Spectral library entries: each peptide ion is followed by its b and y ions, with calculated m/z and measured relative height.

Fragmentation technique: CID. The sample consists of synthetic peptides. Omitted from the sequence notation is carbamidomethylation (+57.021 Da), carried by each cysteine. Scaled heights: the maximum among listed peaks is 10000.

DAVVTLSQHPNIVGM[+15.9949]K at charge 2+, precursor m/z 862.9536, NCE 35
286.140(1100)[b3+] 294.148(200)[y2+] 351.170(1500)[y3+] 385.208(600)[b4+]
450.238(1200)[y4+] 486.256(700)[b5+] 563.322(900)[y5+] 581.796(1899)[b11++]
599.340(800)[b6+] 620.329(400)[y11++] 638.338(1100)[b12++] 670.853(2400)[y12++]
677.365(800)[y6+] 686.372(800)[b7+] 687.872(200)[b13++] 716.383(300)[b14++]
720.387(2900)[y13++] 769.922(1100)[y14++] 774.418(10000)[y7+] 789.901(300)[b15++]
805.440(1700)[y15++] 814.430(600)[b8+] 911.477(4700)[y8+] 951.489(5898)[b9+]
1039.535(1100)[y9+] 1048.542(300)[b10+] 1126.567(5898)[y10+] 1162.585(600)[b11+]
1239.651(1500)[y11+] 1275.669(2300)[b12+] 1340.699(2400)[y12+] 1374.738(3999)[b13+]
1431.759(500)[b14+] 1439.767(500)[y13+] 1578.794(400)[b15+]

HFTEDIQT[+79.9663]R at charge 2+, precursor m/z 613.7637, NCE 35
175.119(300)[y1+] 258.116(1600)[b4++] 285.135(10000)[b2+] 299.141(200)[y4++]
315.630(200)[b5++] 356.133(300)[y2+] 372.172(200)[b6++] 386.182(1400)[b3+]
436.201(100)[b7++] 484.192(600)[y3+] 515.225(2700)[b4+] 526.708(400)[b8++]
545.234(900)[y8++] 597.276(3701)[y4+] 630.252(4099)[b5+] 712.303(1600)[y5+]
743.336(1600)[b6+] 841.345(1000)[y6+] 871.394(1400)[b7+] 942.393(8799)[y7+]
1052.408(200)[b8+] 1089.461(2400)[y8+]

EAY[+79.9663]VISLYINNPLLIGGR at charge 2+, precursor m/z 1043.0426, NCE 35
402.246(1801)[y4+] 444.117(600)[b3+] 477.280(300)[y9++] 515.330(3101)[y5+]
533.822(100)[y10++] 543.185(800)[b4+] 615.354(500)[y11++] 628.414(2700)[y6+]
656.269(1300)[b5+] 671.896(500)[y12++] 715.412(200)[y13++] 725.467(5298)[y7+]
743.301(500)[b6+] 771.954(1200)[y14++] 821.488(800)[y15++] 839.510(2900)[y8+]
856.385(900)[b7+] 943.003(700)[y16++] 953.553(4500)[y9+] 978.521(400)[y17++]
1019.449(2900)[b8+] 1066.637(5098)[y10+] 1132.533(1500)[b9+] 1229.700(10000)[y11+]
1246.576(900)[b10+] 1342.784(1600)[y12+] 1360.618(1100)[b11+] 1429.816(3501)[y13+]
1542.900(700)[y14+] 1570.755(300)[b13+] 1641.969(400)[y15+] 1683.839(800)[b14+]
1796.923(2800)[b15+] 1910.966(100)[b17+]